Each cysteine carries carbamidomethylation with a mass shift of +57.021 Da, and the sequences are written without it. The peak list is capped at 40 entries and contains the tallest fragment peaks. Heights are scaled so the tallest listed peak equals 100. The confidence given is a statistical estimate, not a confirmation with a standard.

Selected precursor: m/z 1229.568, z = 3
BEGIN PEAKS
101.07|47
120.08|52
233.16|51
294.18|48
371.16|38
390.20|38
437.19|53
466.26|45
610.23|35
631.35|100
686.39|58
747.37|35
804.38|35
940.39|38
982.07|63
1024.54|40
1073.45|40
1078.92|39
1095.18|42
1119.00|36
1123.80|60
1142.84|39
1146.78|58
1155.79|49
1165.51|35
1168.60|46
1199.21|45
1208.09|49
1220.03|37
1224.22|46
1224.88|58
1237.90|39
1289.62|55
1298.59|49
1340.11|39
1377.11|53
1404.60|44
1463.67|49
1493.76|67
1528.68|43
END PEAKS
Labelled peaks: imm Q = 101.07 | imm F = 120.08 | a2 = 233.16 | y2 = 294.18 | b3 = 390.20 | b5 = 631.35 | y14^2 = 747.37 | y9 = 1024.54 | y21^2 = 1119.00 | y33^3 = 1142.84 | y11 = 1168.60 | y23^2 = 1220.03 | y26-NH3^2 = 1340.11 | y27^2 = 1377.11 | y14 = 1493.76 | y30^2 = 1528.68
Putative peptide: LFEQLMTAGTGVSDSPSMGDFPDLGSMSLQTAVFK + a sodium ion in place of a proton (+21.982 Da) (site open)
Probability correct: 40%
Precursor neutral mass: 3685.682 Da

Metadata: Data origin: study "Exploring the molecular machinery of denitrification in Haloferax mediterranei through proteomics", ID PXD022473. The sample was obtained from Haloferax mediterranei ATCC 33500. Conditions of this sample: strain: R-4 (ATCC 33500); material: membrane fraction (detergent micelles); genotype: wild type; treatment: anaerobic with 50 mM nitrate (denitrifying); time: 6 days anaerobic incubation; medium: 20% salt water with 0.5% yeast extract; extract: Triton X-100 solubilised membrane proteins; method: reversed-phase peptide LC, positive ESI QTOF, Auto MS/MS. Protein digestion was performed with trypsin. How were the ions fragmented? By CID.